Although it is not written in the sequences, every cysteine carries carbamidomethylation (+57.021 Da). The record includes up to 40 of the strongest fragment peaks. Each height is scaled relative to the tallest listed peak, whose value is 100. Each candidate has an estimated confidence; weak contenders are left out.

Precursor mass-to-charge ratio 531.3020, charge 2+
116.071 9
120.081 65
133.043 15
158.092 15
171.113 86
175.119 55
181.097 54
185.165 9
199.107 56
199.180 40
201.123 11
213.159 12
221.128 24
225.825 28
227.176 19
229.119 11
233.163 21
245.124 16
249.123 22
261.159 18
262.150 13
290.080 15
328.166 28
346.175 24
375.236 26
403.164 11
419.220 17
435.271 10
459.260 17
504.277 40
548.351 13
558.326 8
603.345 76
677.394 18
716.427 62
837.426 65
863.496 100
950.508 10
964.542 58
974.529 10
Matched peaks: y7+ (863.496); a2+ (171.113); y5+ (603.345); immonium F (120.081); y6+ (716.427); y8+ (964.542); b2+ (199.107); y1+ (175.119); b2-H2O+ (181.097); y4+ (504.277); b3-H2O+ (328.166); y3+ (375.236); b3+ (346.175); internal TF-CO (221.128); internal TF (249.123); internal FL-CO (233.163); internal FL (261.159); b4+ (459.260); y2-NH3+ (245.124); y1-NH3+ (158.092); y2+ (262.150); internal LV (213.159); internal LS (201.123); internal VE (229.119); internal LV-CO (185.165); b5+ (558.326)
Best candidate: PTFLVELSR - very high
Modified residues: none
Monoisotopic mass: 1060.5917 Da
Error: -2.1 ppm
Share of listed intensity explained: 77%
Backbone bonds with an ion: 8 of 8
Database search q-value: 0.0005
From protein: Importin subunit beta-1 (KPNB1, Q14974)
Taxon: Homo sapiens

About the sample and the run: Sample source (organism): Homo sapiens. Recorded for this sample: strain: Expi293F; material: purified recombinant PBAF complex bound to acetylated nucleosome; treatment: DSS cross-linking with ADP-BeF3. Proteins were subjected to digestion with trypsin. For these measurements the instrument was Q Exactive and fragmentation was done by HCD.